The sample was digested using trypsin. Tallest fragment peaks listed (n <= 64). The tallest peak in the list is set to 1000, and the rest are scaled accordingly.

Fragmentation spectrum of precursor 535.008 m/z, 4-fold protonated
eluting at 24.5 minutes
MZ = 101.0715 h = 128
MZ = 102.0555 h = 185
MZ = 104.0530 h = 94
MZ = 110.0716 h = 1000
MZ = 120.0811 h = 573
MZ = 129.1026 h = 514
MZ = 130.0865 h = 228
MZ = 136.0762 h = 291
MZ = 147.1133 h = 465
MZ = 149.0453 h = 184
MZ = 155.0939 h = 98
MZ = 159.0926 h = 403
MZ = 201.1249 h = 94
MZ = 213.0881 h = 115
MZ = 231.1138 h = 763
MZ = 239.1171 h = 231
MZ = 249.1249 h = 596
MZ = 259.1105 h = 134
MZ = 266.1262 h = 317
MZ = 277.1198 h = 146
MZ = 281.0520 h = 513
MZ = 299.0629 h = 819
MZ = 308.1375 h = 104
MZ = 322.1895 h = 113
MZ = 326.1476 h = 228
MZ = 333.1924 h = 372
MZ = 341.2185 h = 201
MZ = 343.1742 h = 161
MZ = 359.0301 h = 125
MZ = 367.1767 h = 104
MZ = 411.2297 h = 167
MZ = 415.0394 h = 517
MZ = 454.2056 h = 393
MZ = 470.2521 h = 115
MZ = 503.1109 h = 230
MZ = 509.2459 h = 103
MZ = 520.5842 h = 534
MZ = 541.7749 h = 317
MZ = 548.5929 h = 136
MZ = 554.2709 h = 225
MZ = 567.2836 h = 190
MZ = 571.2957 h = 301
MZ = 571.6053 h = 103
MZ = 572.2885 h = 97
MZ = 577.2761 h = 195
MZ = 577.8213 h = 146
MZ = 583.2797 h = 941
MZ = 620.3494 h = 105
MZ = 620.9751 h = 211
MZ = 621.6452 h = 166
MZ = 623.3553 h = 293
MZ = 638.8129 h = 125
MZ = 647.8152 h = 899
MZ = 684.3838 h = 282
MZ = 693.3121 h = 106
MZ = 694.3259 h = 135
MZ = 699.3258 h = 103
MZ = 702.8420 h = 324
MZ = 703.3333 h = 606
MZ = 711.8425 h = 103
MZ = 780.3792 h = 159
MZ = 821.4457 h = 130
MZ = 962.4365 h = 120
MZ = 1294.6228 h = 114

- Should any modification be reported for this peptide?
  No modifications to list.

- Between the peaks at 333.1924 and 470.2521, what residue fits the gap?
  The residue mass of histidine (H) is 137.0589, which matches the gap of 137.0597.

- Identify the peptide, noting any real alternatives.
  EFISTHQPDSSSHLTHWK
Estimated confidence: very high, 99%

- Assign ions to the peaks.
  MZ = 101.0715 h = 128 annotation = immonium Q
MZ = 102.0555 h = 185 annotation = a1
MZ = 104.0530 h = 94 annotation = ?
MZ = 110.0716 h = 1000 annotation = immonium H
MZ = 120.0811 h = 573 annotation = immonium F
MZ = 129.1026 h = 514 annotation = y1-H2O
MZ = 130.0865 h = 228 annotation = y1-NH3
MZ = 136.0762 h = 291 annotation = ?
MZ = 147.1133 h = 465 annotation = y1
MZ = 149.0453 h = 184 annotation = ?
MZ = 155.0939 h = 98 annotation = ?
MZ = 159.0926 h = 403 annotation = immonium W
MZ = 201.1249 h = 94 annotation = internal-IS
MZ = 213.0881 h = 115 annotation = internal-PD
MZ = 231.1138 h = 763 annotation = ?
MZ = 239.1171 h = 231 annotation = internal-TH
MZ = 249.1249 h = 596 annotation = a2
MZ = 259.1105 h = 134 annotation = b2-H2O
MZ = 266.1262 h = 317 annotation = internal-HQ
MZ = 277.1198 h = 146 annotation = b2
MZ = 281.0520 h = 513 annotation = ?
MZ = 299.0629 h = 819 annotation = ?
MZ = 308.1375 h = 104 annotation = internal-STH-H2O
MZ = 322.1895 h = 113 annotation = ?
MZ = 326.1476 h = 228 annotation = internal-STH
MZ = 333.1924 h = 372 annotation = y2
MZ = 341.2185 h = 201 annotation = ?
MZ = 343.1742 h = 161 annotation = ?
MZ = 359.0301 h = 125 annotation = ?
MZ = 367.1767 h = 104 annotation = internal-THQ
MZ = 411.2297 h = 167 annotation = y6++
MZ = 415.0394 h = 517 annotation = ?
MZ = 454.2056 h = 393 annotation = internal-STHQ
MZ = 470.2521 h = 115 annotation = y3
MZ = 503.1109 h = 230 annotation = ?
MZ = 509.2459 h = 103 annotation = ?
MZ = 520.5842 h = 534 annotation = y13+++
MZ = 541.7749 h = 317 annotation = y9++
MZ = 548.5929 h = 136 annotation = ?
MZ = 554.2709 h = 225 annotation = y14+++
MZ = 567.2836 h = 190 annotation = ?
MZ = 571.2957 h = 301 annotation = y4
MZ = 571.6053 h = 103 annotation = ?
MZ = 572.2885 h = 97 annotation = ?
MZ = 577.2761 h = 195 annotation = ?
MZ = 577.8213 h = 146 annotation = ?
MZ = 583.2797 h = 941 annotation = y15+++
MZ = 620.3494 h = 105 annotation = ?
MZ = 620.9751 h = 211 annotation = y16+++
MZ = 621.6452 h = 166 annotation = ?
MZ = 623.3553 h = 293 annotation = ?
MZ = 638.8129 h = 125 annotation = y11-H2O++
MZ = 647.8152 h = 899 annotation = y11++
MZ = 684.3838 h = 282 annotation = y5
MZ = 693.3121 h = 106 annotation = ?
MZ = 694.3259 h = 135 annotation = ?
MZ = 699.3258 h = 103 annotation = ?
MZ = 702.8420 h = 324 annotation = y12-H2O++
MZ = 703.3333 h = 606 annotation = y12-NH3++
MZ = 711.8425 h = 103 annotation = y12++
MZ = 780.3792 h = 159 annotation = y13++
MZ = 821.4457 h = 130 annotation = y6
MZ = 962.4365 h = 120 annotation = ?
MZ = 1294.6228 h = 114 annotation = y11

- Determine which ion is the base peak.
  The peak at m/z 110.0716 belongs to immonium H, i.e. the immonium ion of histidine.

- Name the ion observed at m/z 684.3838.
  m/z 684.3838 is identified as y5, representing the last 5 residues (LTHWK), charge 1+.

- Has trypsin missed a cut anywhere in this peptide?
  No site was missed.